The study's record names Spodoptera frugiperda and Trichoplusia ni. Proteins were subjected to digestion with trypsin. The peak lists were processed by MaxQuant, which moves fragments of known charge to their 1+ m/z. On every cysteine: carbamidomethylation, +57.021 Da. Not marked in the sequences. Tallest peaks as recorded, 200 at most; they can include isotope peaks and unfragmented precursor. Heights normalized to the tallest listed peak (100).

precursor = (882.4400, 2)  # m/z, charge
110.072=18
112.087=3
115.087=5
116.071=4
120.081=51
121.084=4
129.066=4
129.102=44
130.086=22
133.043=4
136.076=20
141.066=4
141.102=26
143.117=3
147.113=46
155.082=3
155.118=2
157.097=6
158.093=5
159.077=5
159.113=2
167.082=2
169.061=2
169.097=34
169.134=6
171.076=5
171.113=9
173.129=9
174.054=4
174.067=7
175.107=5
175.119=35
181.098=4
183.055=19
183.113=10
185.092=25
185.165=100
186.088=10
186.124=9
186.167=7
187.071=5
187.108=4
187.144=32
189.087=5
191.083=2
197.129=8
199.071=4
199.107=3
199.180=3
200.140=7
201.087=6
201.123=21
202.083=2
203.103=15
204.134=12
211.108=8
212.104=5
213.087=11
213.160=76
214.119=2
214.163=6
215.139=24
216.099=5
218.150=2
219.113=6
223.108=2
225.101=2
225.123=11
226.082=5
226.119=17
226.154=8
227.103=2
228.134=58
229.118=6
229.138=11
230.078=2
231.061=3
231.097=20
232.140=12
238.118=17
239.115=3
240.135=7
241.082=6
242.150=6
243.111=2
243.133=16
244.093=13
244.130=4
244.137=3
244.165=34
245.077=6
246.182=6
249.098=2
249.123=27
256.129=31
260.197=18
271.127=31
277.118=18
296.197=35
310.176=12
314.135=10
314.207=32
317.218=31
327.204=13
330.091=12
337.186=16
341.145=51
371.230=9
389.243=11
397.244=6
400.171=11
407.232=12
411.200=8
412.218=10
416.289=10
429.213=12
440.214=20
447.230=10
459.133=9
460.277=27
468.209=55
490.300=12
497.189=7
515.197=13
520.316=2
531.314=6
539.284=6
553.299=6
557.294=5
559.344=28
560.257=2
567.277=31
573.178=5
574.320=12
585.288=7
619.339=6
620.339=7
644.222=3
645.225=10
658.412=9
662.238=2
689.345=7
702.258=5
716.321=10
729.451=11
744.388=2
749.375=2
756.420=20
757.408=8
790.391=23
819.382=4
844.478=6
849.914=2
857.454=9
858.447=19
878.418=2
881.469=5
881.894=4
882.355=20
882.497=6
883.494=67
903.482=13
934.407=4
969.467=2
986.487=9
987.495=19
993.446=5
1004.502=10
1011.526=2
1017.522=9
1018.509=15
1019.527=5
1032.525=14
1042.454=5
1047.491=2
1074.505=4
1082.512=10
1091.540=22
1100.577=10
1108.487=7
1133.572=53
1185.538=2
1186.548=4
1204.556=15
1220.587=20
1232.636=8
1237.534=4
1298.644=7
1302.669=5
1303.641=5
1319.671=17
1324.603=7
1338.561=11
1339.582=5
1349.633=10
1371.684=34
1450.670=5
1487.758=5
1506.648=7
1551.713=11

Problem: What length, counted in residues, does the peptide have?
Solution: 16 amino acid residues.

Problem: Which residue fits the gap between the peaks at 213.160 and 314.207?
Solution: The gap amounts to 101.047; the matching residue is threonine (T) at residue mass 101.048.

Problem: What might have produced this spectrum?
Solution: IVTTEESCDAVVAELK (0.99)

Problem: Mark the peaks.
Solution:
- 129.102: y1-H2O+
- 130.086: y1-NH3+
- 133.043: imm(C(cam))
- 147.113: y1+
- 185.165: a2+
- 186.167: a2+ iso1
- 213.160: b2+
- 214.163: b2+ iso1
- 260.197: y2+
- 296.197: b3-H2O+
- 314.207: b3+
- 371.230: y3-H2O+
- 389.243: y3+
- 397.244: b4-H2O+
- 460.277: y4+
- 559.344: y5+
- 658.412: y6+
- 729.451: y7+
- 844.478: y8+
- 986.487: y9-H2O+
- 1004.502: y9+
- 1074.505: y10-NH3+
- 1091.540: y10+
- 1220.587: y11+
- 1349.633: y12+
- 1450.670: y13+
- 1551.713: y14+

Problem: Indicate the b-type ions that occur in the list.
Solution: b2 and b3.